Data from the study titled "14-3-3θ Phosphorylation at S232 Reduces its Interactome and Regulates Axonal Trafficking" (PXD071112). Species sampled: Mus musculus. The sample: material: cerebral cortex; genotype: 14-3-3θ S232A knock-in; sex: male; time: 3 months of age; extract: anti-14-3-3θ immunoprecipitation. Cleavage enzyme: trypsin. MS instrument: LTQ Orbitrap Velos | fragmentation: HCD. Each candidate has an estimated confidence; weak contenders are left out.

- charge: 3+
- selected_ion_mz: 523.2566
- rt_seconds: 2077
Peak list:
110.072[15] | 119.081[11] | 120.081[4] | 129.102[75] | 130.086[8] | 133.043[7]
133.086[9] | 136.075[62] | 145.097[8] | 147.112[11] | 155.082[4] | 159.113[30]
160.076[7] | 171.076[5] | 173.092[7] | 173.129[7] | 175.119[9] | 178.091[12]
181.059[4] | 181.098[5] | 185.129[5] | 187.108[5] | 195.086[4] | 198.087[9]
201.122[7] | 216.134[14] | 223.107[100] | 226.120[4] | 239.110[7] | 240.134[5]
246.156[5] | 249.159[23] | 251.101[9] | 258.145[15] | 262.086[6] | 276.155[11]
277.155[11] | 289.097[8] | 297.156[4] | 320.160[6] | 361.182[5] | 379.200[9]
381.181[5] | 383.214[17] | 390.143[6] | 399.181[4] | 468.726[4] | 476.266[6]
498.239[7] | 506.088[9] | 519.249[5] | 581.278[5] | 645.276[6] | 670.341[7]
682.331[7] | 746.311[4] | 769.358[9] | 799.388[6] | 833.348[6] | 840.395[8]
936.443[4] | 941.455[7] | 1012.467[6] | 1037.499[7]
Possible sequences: {"SKYLATASTM[Oxidation]DHAR": 0.99}
Elemental formula: C65H106N20O23S; Bond coverage: 9 of 13; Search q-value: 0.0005; Protein match: Myelin basic protein (Mbp, P04370)
What each peak is: 175.119: y1 | 246.156: y2 | 383.214: y3 | 498.239: y4 | 645.276: y5 | 746.311: y6 | 833.348: y7 | 216.134: b2 | 379.200: b3 | 581.278: y5-CH4SO | 769.358: y7-CH4SO | 840.395: y8-CH4SO | 361.182: b3-H2O | 181.098: b3-H2O++ | 110.072: imm. H | 136.075: imm. Y